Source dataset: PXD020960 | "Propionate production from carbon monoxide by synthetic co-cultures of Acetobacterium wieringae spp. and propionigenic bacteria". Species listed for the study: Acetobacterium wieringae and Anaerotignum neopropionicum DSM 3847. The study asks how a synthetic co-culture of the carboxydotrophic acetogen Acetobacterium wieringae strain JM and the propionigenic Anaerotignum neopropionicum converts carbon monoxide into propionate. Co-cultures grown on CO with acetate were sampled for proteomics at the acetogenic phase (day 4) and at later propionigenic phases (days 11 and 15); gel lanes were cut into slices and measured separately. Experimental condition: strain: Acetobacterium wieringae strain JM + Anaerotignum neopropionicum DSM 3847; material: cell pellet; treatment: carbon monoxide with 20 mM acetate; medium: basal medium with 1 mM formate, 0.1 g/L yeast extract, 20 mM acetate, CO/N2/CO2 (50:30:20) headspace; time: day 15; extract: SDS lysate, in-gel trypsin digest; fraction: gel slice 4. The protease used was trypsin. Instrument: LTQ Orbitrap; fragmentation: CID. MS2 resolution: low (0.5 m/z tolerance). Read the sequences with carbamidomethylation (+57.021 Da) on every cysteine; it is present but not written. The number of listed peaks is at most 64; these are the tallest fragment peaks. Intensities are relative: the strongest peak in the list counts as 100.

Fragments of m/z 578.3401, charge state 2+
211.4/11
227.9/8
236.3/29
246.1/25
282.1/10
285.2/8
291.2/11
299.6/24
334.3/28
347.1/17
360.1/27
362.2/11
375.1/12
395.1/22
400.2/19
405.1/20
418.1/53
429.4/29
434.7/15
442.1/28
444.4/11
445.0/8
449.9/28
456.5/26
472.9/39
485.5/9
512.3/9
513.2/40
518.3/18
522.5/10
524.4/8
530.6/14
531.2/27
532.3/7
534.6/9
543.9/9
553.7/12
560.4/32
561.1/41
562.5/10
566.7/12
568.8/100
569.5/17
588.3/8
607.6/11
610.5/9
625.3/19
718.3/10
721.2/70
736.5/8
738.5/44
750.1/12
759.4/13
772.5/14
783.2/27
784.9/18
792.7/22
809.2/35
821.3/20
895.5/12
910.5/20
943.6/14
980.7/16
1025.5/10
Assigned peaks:
y2 246.1
y3 347.1
y4 418.1
y5 531.2
y9 943.6
b5 512.3
b6 625.3
b7 738.5
b8 809.2
b9 910.5
y4-H2O 400.2
y10-NH3 1025.5
p-H2O 2+ 569.5
y5 isotope 532.3
Leading candidate: LVQGNLIATNL
Reliability: firm, 99%
Other possibilities: none found
Modified residues: none; Elemental formula: C51H90N14O16; Mass error: -0.2 ppm; Intensity explained: 24%; Cleavages seen: 6 of 10; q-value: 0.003; Species: Anaerotignum neopropionicum; Observed mass: 1154.666 Da; Specificity: one end was not made by the enzyme